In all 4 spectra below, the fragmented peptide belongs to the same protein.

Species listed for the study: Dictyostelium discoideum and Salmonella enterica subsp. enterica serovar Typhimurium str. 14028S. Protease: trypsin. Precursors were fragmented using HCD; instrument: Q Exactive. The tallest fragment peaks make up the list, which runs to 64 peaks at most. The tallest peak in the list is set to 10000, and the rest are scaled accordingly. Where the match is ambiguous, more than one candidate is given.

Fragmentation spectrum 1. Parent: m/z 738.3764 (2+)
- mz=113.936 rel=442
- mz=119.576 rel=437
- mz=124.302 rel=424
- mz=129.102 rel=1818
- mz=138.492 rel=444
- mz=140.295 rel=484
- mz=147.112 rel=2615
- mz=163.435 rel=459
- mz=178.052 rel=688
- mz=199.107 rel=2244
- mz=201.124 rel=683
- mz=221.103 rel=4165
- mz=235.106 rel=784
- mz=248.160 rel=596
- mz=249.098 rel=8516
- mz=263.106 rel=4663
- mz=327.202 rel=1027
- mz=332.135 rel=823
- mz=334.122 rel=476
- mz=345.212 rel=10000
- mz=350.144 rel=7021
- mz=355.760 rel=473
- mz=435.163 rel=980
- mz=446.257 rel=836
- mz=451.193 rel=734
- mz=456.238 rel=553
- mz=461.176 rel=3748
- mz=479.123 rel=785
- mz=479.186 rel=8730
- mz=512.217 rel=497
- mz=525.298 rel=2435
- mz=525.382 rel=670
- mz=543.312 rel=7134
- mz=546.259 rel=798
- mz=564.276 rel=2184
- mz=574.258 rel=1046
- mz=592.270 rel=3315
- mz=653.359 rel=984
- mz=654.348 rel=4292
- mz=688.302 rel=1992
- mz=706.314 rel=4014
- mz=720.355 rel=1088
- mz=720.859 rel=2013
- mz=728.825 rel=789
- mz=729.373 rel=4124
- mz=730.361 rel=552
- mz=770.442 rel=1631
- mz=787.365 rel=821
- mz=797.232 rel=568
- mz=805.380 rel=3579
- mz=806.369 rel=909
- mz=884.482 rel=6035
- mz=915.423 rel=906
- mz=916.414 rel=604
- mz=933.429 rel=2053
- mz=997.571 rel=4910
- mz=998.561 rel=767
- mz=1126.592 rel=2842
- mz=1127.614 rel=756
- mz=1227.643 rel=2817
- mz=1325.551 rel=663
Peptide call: [Gln->pyro-Glu]-QHTEINVQPTPTK
Match confidence: almost certain, 99%
Competing matches: none close
Ions assigned: y1-18 129.102 | y1 147.112 | int(PT) 199.107 | a2 221.103 | y2 248.160 | b2 249.098 | y3-18 327.202 | b3-18 332.135 | y3 345.212 | b3 350.144 | y4 446.257 | a4 451.193 | b4-18 461.176 | b4 479.186 | y5-18 525.298 | y5 543.312 | a5 564.276 | b5-18 574.258 | b5 592.270 | y6-18 653.359 | y6-17 654.348 | b6-18 688.302 | b6 706.314 | parent-18^2 729.373 | y7 770.442 | b7-18 787.365 | b7 805.380 | y8 884.482 | b8-18 915.423 | b8-17 916.414 | b8 933.429 | y9 997.571 | y11 1227.643

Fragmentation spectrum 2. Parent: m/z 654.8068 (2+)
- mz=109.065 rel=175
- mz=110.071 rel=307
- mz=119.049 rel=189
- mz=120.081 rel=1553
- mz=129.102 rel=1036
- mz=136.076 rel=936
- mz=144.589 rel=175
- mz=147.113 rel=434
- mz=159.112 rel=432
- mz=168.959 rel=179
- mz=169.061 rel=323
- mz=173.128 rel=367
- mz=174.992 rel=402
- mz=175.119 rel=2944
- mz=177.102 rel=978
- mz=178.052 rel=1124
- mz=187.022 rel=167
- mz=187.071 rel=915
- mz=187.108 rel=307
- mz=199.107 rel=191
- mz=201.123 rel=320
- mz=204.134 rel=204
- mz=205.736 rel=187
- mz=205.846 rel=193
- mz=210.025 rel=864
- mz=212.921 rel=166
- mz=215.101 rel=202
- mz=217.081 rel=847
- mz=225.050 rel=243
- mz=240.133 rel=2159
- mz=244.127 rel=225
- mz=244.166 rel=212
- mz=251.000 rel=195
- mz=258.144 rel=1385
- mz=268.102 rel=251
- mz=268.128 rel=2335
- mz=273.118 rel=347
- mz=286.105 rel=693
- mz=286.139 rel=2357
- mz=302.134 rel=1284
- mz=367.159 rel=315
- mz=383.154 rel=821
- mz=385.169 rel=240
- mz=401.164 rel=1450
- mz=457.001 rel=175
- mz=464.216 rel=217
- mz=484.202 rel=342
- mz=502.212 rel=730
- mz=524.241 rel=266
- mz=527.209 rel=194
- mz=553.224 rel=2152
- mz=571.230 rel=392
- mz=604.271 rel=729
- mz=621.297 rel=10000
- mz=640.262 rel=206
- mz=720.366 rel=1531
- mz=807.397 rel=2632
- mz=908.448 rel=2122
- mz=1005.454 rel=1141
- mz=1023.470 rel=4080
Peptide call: [Acetyl]-GSVDTSVPSFDR
Match confidence: almost certain, 99%
Competing matches: none close
Ions assigned: immonium F 120.081 | int(SV-28) 159.112 | b2-18 169.061 | y1 175.119 | b2 187.071 | int(SV) 187.108 | int(VD) 215.101 | int(DT) 217.081 | a3 258.144 | b3-18 268.128 | y2-17 273.118 | b3 286.139 | int(SVD) 302.134 | b4-18 383.154 | b4 401.164 | b5-18 484.202 | b5 502.212 | y4 524.241 | b6-18 571.230 | y5-17 604.271 | y5 621.297 | y6 720.366 | y7 807.397 | y8 908.448 | y9-18 1005.454 | y9 1023.470

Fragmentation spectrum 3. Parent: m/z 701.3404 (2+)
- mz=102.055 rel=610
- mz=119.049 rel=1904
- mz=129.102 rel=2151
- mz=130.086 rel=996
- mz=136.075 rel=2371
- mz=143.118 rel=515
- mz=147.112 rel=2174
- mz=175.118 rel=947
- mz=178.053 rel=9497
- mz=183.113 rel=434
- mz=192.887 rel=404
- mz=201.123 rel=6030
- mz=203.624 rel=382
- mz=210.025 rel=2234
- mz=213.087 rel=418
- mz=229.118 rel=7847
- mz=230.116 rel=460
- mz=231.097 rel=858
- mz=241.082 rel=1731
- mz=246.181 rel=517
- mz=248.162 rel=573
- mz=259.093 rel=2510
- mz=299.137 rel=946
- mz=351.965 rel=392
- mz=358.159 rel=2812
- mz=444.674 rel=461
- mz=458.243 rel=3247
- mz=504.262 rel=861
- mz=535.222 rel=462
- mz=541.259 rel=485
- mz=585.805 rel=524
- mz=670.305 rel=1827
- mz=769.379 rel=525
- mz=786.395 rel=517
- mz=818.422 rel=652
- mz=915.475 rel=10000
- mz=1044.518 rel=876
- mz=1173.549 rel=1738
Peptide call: VEEEPTNVEEVK
Match confidence: almost certain, 99%
Competing matches: none close
Ions assigned: immonium E 102.055 | y1-18 129.102 | y1-17 130.086 | y1 147.112 | a2 201.123 | b2 229.118 | int(EE-28) 231.097 | int(EE-18) 241.082 | y2 246.181 | int(EE) 259.093 | b3 358.159 | y8^2 458.243 | y4 504.262 | int(PTNVE) 541.259 | int(PTNVEE) 670.305 | y7 818.422 | y8 915.475 | y9 1044.518 | y10 1173.549

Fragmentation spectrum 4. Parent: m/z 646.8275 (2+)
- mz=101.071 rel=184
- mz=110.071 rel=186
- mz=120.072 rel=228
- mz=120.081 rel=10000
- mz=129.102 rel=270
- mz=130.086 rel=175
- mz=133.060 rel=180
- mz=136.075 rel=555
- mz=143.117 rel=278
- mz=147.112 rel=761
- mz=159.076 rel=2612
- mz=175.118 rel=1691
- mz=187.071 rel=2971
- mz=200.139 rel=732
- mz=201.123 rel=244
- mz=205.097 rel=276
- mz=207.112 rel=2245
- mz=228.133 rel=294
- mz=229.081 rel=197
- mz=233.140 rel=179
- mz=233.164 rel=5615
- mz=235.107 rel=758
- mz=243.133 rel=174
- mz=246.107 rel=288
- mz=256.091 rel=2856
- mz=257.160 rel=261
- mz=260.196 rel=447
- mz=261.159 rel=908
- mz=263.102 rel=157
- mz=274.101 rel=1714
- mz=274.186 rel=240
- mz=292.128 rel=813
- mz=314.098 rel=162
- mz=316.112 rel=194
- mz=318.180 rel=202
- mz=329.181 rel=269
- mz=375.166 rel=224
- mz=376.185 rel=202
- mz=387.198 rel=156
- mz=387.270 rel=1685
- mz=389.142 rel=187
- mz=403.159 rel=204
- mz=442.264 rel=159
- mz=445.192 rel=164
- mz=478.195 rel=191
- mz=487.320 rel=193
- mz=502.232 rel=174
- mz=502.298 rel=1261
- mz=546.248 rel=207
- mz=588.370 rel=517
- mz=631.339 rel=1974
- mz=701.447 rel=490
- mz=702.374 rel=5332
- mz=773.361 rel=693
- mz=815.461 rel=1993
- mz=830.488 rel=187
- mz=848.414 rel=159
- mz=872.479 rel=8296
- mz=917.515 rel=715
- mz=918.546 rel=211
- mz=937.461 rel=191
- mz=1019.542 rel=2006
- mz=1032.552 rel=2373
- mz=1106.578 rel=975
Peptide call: DASFGLAEDIVR
Match confidence: almost certain, 99%
Competing matches: none close
Ions assigned: immonium F 120.081 | a2 159.076 | y1 175.118 | b2 187.071 | int(FG) 205.097 | int(SF-28) 207.112 | int(SF) 235.107 | a3 246.107 | b3-18 256.091 | y2-17 257.160 | b3 274.101 | y2 274.186 | int(SFG) 292.128 | int(AED) 316.112 | int(FGL) 318.180 | y3 387.270 | b4-18 403.159 | b5 478.195 | y4 502.298 | y5 631.339 | y6 702.374 | y7 815.461 | y8 872.479 | y9 1019.542 | y10 1106.578

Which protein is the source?
Probable serine/threonine-protein kinase kinX (kinX, Q23915, Dictyostelium discoideum).

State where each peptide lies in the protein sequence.
GSVDTSVPSFDR (2-13), DASFGLAEDIVR (226-237), VEEEPTNVEEVK (733-744), QHTEINVQPTPTK (1051-1063).

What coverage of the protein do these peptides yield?
The peptides cover 49 of the 1094 residues, i.e. 4%.